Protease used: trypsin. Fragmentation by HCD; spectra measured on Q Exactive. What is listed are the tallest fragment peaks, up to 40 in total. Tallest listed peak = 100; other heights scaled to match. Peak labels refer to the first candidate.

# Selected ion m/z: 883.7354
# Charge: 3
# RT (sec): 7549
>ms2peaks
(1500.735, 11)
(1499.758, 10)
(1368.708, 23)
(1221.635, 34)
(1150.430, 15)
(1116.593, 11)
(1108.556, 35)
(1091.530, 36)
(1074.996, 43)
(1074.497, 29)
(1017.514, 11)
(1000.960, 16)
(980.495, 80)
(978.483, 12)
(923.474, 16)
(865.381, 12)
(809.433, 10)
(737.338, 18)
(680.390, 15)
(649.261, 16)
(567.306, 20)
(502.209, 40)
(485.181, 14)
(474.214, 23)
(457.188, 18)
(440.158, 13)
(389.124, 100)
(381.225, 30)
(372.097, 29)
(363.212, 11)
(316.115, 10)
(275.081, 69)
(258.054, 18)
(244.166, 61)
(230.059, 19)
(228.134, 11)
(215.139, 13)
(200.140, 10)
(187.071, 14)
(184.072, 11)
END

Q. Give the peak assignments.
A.
- 187.071: int(GE)
- 200.140: int(NI-CO)
- 228.134: int(NI)
- 244.166: y2
- 258.054: b2-NH3
- 275.081: b2
- 316.115: int(EGE)
- 363.212: y3-H2O
- 372.097: b3-NH3
- 381.225: y3
- 389.124: b3
- 474.214: a4
- 485.181: b4-NH3
- 502.209: b4
- 567.306: y4
- 680.390: y5
- 809.433: y6
- 923.474: y7
- 980.495: y8
- 1000.960: y17^2+
- 1074.497: y18^2+
- 1074.996: y18^2+ isotope
- 1091.530: y9-NH3
- 1108.556: y9
- 1221.635: y10
- 1368.708: y11
- 1499.758: y12

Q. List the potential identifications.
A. C[Carbamidomethyl]NNIFGEGEEMFLQGNEIWHPK
Posterior probability: 0.99

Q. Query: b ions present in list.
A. b2, b3 and b4.

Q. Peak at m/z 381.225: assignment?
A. mz=381.225; ion=y3; description=the last 3 residues (HPK), charge 1+

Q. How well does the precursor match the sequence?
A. That is an error of +2.1 ppm, since the calculated m/z is 883.7335.

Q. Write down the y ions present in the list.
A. y2, y3, y4, y5, y6, y7, y8, y9, y10, y11, y12, y17 and y18.